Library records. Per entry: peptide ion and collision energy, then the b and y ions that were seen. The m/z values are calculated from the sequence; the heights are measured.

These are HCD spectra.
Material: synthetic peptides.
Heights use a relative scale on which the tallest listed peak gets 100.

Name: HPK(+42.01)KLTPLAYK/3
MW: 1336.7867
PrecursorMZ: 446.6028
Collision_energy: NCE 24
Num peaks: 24
147.113 19 y1
235.119 10 b2
267.163 3 b4^2
296.179 51 y5^2
310.176 10 y2
323.705 19 b5^2
346.703 13 y6^2
374.229 34 b6^2
381.213 12 y3
405.224 6 b3
422.756 4 b7^2
479.298 2 b8^2
494.297 8 y4
514.816 15 b9^2
533.319 7 b4
552.345 5 y9^2
591.350 98 y5
596.348 13 b10^2
600.871 100 y10^2
646.404 3 b5
692.398 22 y6
747.451 11 b6
805.482 8 y7
933.577 2 y8

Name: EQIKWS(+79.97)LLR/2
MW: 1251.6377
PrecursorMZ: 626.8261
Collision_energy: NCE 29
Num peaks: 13
175.119 41 y1
258.108 100 b2
288.203 15 y2
371.193 20 b3
401.287 17 y3
441.733 21 y6^2
498.276 17 y7^2
562.305 7 y8^2
568.285 31 y4
685.367 9 b5
754.365 31 y5
882.460 39 y6
995.544 37 y7

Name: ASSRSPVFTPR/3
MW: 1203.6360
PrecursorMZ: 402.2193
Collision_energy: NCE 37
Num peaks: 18
136.589 2 y2^2
159.076 16 b2
175.119 66 y1
245.124 2 b5^2
272.172 58 y2
358.708 3 y6^2
373.219 30 y3
402.210 19 b4
480.275 2 y8^2
489.242 30 b5
520.288 100 y4
523.791 19 y9^2
567.307 28 y10^2
619.356 15 y5
685.363 14 b7
716.409 15 y6
803.441 12 y7
832.431 2 b8

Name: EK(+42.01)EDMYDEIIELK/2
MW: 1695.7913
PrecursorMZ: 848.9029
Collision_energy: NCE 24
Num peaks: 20
147.113 22 y1
260.197 23 y2
300.155 46 b2
389.239 44 y3
429.198 11 b3
502.324 36 y4
544.225 4 b4
615.408 16 y5
675.265 5 b5
744.450 20 y6
784.382 11 y12^2
859.477 61 y7
953.356 3 b7
1022.540 94 y8
1082.398 4 b8
1153.581 36 y9
1195.482 8 b9
1268.608 65 y10
1397.651 100 y11
1437.609 3 b11

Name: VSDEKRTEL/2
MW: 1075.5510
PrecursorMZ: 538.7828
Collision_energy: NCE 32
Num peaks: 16
132.102 2 y1
187.108 10 b2
302.135 4 b3
323.698 3 y5^2
362.192 1 y3
388.219 20 y6^2
431.177 2 b4
445.733 21 y7^2
473.235 12 b8^2
489.249 100 y8^2
518.293 11 y4
646.388 20 y5
775.431 22 y6
890.458 42 y7
945.464 2 b8
977.490 46 y8

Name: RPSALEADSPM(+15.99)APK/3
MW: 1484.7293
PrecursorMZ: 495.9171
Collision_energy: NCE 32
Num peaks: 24
147.113 9 y1
244.166 29 y2
254.161 5 b2
263.161 6 b5^2
280.149 24 y5^2
315.203 19 y3
323.665 10 y6^2
327.682 12 b6^2
341.193 8 b3
363.201 8 b7^2
412.230 84 b4
420.714 3 b8^2
462.238 9 y4
464.230 3 b9^2
525.314 97 b5
559.291 64 y5
646.323 38 y6
654.357 100 b6
725.394 15 b7
761.350 38 y7
832.387 23 y8
840.421 27 b8
927.453 6 b9
961.430 5 y9

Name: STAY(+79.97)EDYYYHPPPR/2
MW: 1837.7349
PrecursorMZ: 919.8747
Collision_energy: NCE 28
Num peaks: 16
175.119 3 y1
369.224 13 y3
466.277 100 y4
503.154 3 b4
603.336 16 y5
766.399 12 y6
790.316 4 y11^2
825.835 15 y12^2
929.463 17 y7
1073.350 8 b8
1092.526 16 y8
1207.553 14 y9
1336.596 9 y10
1373.472 22 b10
1470.525 3 b11
1579.625 3 y11

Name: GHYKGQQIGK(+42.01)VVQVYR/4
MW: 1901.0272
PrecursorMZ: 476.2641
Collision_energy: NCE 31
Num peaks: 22
175.119 19 y1
195.088 16 b2
283.158 2 y4^2
332.692 2 y5^2
338.182 17 y2
358.151 5 b3
380.537 2 b10^3
400.196 3 b7^2
437.251 43 y3
456.738 11 b8^2
485.249 8 b9^2
486.246 3 b4
565.309 100 y4
570.301 53 b10^2
619.836 14 b11^2
664.378 30 y5
671.326 3 b6
763.446 5 y6
799.385 11 b7
912.469 8 b8
969.490 3 b9
1139.596 2 b10

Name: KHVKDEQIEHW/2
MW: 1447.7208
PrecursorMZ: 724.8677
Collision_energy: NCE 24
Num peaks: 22
205.097 1 y1
266.161 12 b2
342.156 24 y2
365.230 12 b3
471.199 7 y3
493.325 5 b4
554.293 2 b9^2
584.283 3 y4
592.291 2 y9^2
608.352 5 b5
622.823 60 b10^2
660.820 100 y10^2
712.341 3 y5
737.394 3 b6
841.384 5 y6
865.453 2 b7
956.411 7 y7
978.537 6 b8
1084.506 11 y8
1107.579 14 b9
1183.574 13 y9
1320.633 1 y10

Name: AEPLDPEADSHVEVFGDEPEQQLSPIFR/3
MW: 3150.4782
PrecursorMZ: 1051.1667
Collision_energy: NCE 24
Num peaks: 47
175.119 12 y1
201.087 24 b2
298.140 12 b3
322.187 7 y2
411.224 6 b4
494.782 4 y8^2
526.251 17 b5
532.324 39 y4
607.830 65 y10^2
619.356 36 y5
672.351 2 y11^2
732.440 19 y6
745.344 5 b14^2
758.376 5 y13^2
818.878 2 b15^2
823.383 2 b8
831.910 10 y14^2
860.499 16 y7
881.444 2 y15^2
904.902 4 b17^2
945.965 2 y16^2
969.424 8 b18^2
988.557 8 y8
995.499 2 y17^2
1064.029 2 y18^2
1082.471 2 b20^2
1107.545 10 y19^2
1117.600 4 y9
1146.501 4 b21^2
1165.058 2 y20^2
1210.530 16 b22^2
1214.653 39 y10
1267.072 4 b23^2
1310.588 7 b24^2
1313.625 100 y23^2
1343.695 10 y11
1371.138 34 y24^2
1390.612 4 b13
1427.680 7 y25^2
1458.722 4 y12
1476.207 35 y26^2
1489.681 6 b14
1515.744 11 y13
1662.812 7 y14
1808.797 2 b17
1890.923 4 y16
1937.840 6 b18

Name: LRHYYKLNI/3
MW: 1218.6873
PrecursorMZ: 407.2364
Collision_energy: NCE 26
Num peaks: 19
132.102 51 y1
204.129 41 b3^2
246.145 13 y2
270.192 34 b2
285.661 15 b4^2
359.229 6 y3
367.193 15 b5^2
431.240 49 b6^2
475.758 6 y7^2
487.324 25 y4
487.782 94 b7^2
544.804 100 b8^2
553.809 83 y8^2
570.315 36 b4
650.387 47 y5
733.378 72 b5
813.451 11 y6
861.473 17 b6
974.557 6 b7